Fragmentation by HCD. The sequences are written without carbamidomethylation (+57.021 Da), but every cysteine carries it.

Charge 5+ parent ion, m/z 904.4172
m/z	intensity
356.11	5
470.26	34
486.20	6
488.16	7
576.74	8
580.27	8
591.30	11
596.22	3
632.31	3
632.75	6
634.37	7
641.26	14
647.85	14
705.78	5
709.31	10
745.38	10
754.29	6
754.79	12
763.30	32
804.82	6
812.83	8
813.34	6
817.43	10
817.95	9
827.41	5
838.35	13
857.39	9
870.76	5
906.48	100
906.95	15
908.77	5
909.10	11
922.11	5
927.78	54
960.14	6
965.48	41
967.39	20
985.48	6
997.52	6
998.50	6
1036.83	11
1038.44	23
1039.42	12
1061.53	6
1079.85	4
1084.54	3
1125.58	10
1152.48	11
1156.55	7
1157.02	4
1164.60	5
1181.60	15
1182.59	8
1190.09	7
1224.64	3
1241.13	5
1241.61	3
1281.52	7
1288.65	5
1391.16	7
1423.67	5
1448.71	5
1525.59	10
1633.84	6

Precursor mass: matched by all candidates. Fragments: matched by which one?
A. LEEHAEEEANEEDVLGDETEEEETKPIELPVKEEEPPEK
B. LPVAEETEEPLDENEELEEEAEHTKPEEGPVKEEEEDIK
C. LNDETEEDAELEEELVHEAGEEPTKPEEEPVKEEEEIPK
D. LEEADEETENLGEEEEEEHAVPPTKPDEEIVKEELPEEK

A, namely LEEHAEEEANEEDVLGDETEEEETKPIELPVKEEEPPEK. Counting the matched b and y ions gives 32 for A, 0 for B, 0 for C and 1 for D.

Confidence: 99%
Fragment assignments: y(4) 470.26 | internal NEED 488.16 | b(10)^2 576.74 | b(5) 580.27 | y(10)^2 591.30 | b(11)-NH3^2 632.75 | b(11)^2 641.26 | y(11)^2 647.85 | b(12)^2 705.78 | b(6) 709.31 | b(13)-H2O^2 754.29 | b(13)-NH3^2 754.79 | b(13)^2 763.30 | b(14)^2 812.83 | y(14)^2 817.43 | y(21)^3 827.41 | b(7) 838.35 | y(7) 857.39 | y(23)^3 908.77 | y(24)^3 927.78 | y(25)^3 965.48 | b(8) 967.39 | y(8) 985.48 | y(26)^3 998.50 | y(27)^3 1036.83 | b(9) 1038.44 | y(28)^3 1079.85 | y(9) 1084.54 | y(19)^2 1125.58 | b(10) 1152.48 | y(10) 1181.60 | y(20)^2 1190.09 | b(11) 1281.52 | y(24)^2 1391.16 | b(13) 1525.59 | y(14) 1633.84